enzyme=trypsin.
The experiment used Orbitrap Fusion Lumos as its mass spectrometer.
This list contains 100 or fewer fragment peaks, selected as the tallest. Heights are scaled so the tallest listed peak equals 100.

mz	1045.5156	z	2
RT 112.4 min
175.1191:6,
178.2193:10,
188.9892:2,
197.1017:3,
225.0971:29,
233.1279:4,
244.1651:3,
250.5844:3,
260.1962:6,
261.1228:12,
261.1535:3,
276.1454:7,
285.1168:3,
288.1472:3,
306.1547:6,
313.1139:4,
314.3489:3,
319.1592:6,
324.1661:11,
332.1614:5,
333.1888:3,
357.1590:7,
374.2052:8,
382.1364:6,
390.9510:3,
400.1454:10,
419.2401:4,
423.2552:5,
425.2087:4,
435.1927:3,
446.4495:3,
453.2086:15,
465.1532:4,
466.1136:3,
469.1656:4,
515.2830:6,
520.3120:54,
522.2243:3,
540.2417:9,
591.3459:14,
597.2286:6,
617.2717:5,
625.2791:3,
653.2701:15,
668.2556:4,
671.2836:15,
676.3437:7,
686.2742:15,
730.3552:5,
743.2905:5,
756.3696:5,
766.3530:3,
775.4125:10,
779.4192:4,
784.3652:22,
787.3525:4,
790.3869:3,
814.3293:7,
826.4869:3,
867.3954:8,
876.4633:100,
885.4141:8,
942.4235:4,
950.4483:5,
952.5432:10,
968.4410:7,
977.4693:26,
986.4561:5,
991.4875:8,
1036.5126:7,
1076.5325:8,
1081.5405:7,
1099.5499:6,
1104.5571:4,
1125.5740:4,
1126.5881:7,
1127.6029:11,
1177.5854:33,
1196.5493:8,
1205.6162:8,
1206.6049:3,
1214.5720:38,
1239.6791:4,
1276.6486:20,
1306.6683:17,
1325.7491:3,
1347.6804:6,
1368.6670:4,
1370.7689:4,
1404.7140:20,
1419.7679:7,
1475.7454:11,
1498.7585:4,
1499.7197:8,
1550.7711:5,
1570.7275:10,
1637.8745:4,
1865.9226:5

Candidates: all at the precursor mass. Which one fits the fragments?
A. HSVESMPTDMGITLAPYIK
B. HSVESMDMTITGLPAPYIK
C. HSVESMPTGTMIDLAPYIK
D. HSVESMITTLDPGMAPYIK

D (HSVESMITTLDPGMAPYIK).

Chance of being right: 99%
What each peak is: 260.1962 -> y2, 423.2552 -> y3, 520.3120 -> y4, 591.3459 -> y5, 779.4192 -> y7, 876.4633 -> y8, 991.4875 -> y9, 1104.5571 -> y10, 1205.6162 -> y11, 1306.6683 -> y12, 1419.7679 -> y13, 1550.7711 -> y14, 1865.9226 -> y17, 225.0971 -> b2, 324.1661 -> b3, 453.2086 -> b4, 540.2417 -> b5, 671.2836 -> b6, 784.3652 -> b7, 885.4141 -> b8, 986.4561 -> b9, 1099.5499 -> b10, 1214.5720 -> b11, 1368.6670 -> b13, 1570.7275 -> b15, 306.1547 -> b3-H2O, 435.1927 -> b4-H2O, 522.2243 -> b5-H2O, 653.2701 -> b6-H2O, 766.3530 -> b7-H2O, 867.3954 -> b8-H2O, 968.4410 -> b9-H2O, 1081.5405 -> b10-H2O, 1196.5493 -> b11-H2O, 197.1017 -> a2, 756.3696 -> a7, 1036.5126 -> p-H2O^2+, 233.1279 -> internal PY-CO, 261.1228 -> internal PY, 332.1614 -> internal SMI, 357.1590 -> internal PGMA, 374.2052 -> internal PYI, 617.2717 -> internal PGMAPY